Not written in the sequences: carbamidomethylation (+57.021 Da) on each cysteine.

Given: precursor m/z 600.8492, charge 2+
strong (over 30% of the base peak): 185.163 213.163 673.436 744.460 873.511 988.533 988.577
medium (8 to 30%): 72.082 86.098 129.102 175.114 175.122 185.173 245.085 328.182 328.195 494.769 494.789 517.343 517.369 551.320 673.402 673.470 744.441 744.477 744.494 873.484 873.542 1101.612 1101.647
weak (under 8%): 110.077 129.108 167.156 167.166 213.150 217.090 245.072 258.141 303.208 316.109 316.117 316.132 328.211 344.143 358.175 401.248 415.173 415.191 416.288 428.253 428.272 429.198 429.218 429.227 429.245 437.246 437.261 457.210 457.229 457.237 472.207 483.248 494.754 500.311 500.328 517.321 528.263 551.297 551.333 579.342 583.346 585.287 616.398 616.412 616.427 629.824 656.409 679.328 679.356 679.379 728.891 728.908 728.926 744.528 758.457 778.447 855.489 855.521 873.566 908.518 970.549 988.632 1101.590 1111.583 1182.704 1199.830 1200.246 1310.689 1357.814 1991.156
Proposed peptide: VLDEAGVTLKR
Assignment confidence: 99%
PTMs: none
Calculated monoisotopic mass: 1199.6874 Da
Error: -2.9 ppm
Matched intensity: 49%
Bonds covered: 9 of 10
Source protein: Elongation factor Ts (tsf, A0ABM9GP53)
Protein positions: 260-270
Protein's organism: Streptomyces globisporus
Observed mass: 1199.684 Da
Residues the ladder does not order: T8-L9
Peaks accounted for: 175.122 = y1+, 303.208 = y2+, 517.343 = y4+, 616.412 = y5+, 673.436 = y6+, 744.477 = y7+, 873.511 = y8+, 437.261 = y8++, 988.533 = y9+, 494.769 = y9++, 1101.612 = y10+, 551.320 = y10++, 213.163 = b2+, 328.182 = b3+, 457.229 = b4+, 528.263 = b5+, 585.287 = b6+, 500.311 = y4-NH3+, 656.409 = y6-NH3+, 328.211 = y6-H2O++, 855.489 = y8-H2O+, 428.253 = y8-H2O++, 970.549 = y9-H2O+, 185.163 = a2+, 429.198 = int(LDEA), 72.082 = imm(V), 86.098 = imm(L/I)

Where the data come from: The origin of the sample is Streptomyces globisporus. Digestion of the proteins employed trypsin. Instrument: TripleTOF 5600.